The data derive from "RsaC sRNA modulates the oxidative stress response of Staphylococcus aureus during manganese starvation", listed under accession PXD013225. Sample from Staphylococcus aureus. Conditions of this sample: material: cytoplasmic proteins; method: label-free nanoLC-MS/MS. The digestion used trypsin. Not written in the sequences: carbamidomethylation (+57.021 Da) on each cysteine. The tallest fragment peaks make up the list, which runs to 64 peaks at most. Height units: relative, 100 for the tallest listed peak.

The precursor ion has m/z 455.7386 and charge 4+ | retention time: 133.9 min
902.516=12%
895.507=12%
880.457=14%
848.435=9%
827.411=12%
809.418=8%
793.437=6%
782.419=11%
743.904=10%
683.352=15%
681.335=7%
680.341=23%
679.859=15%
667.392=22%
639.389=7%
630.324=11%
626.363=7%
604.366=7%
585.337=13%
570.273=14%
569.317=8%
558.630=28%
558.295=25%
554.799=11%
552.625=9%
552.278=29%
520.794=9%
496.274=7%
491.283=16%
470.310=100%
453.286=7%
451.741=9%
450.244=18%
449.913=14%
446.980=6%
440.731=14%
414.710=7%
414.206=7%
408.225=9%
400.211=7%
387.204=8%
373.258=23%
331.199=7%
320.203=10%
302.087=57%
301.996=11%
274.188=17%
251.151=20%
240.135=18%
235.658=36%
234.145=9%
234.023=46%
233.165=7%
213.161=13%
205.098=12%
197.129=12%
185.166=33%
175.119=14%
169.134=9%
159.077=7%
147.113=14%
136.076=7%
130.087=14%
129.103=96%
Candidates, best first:
1. FGEKVEHIAEKGSFNK, 99%
Mods: none
Chemical formula: C82H126N22O25
Monoisotopic mass: 1818.9264 Da
Bond coverage: 11 of 15
Measured neutral mass: 1818.925 Da
Assigned peaks:
129.10	y1-18
130.09	y1-17
147.11	y1
205.10	b2
408.23	y3
414.21	b7^2+
414.71	b7^2+ isotope
440.73	y8^2+
496.27	y13^3+
552.28	y5
558.30	y15^3+
558.63	y15^3+ isotope
630.32	y11^2+
679.86	y12^2+
743.90	y13^2+
809.42	y7
827.41	b7
880.46	y8